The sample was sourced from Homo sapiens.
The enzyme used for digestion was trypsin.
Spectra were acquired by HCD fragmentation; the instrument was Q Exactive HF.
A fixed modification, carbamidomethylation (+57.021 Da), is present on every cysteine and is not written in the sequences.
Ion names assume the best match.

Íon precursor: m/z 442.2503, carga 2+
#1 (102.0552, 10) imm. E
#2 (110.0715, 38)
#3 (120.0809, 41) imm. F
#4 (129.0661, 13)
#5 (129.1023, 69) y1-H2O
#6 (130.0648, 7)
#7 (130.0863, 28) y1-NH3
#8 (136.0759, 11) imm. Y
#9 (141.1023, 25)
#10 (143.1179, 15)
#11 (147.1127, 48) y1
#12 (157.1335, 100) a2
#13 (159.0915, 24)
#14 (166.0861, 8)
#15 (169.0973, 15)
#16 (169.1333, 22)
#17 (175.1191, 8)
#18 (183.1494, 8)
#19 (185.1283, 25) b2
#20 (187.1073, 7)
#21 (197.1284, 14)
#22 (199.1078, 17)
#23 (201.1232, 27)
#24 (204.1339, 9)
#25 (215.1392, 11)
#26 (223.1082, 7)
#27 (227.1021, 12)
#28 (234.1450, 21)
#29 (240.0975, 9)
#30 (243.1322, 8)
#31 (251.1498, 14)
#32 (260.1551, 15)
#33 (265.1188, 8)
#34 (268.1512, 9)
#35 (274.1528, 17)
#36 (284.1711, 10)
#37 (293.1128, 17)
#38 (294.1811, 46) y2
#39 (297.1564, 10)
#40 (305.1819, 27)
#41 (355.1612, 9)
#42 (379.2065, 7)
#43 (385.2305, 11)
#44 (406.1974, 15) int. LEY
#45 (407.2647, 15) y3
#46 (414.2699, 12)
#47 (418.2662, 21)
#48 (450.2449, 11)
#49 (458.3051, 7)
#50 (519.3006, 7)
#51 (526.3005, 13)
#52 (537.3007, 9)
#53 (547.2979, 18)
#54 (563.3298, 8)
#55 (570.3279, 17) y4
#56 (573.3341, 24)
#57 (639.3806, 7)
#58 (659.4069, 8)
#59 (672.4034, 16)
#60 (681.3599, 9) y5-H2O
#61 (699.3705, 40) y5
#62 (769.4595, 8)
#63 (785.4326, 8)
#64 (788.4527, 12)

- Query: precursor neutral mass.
  Take the m/z, subtract 1.00728, multiply what remains by 2, and you get 882.486 Da.

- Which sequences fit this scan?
  * ALEYLFK	almost certain

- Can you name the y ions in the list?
  y1, y2, y3, y4 and y5.

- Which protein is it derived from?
  Dedicator of cytokinesis protein 3 (DOCK3, Q8IZD9), residues 729 to 735.

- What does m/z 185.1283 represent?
  The ion b2 accounts for m/z 185.1283: the first 2 residues (AL), charge 1+.

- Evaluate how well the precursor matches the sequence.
  With a calculated m/z of 442.2498, the error comes to +1.1 ppm.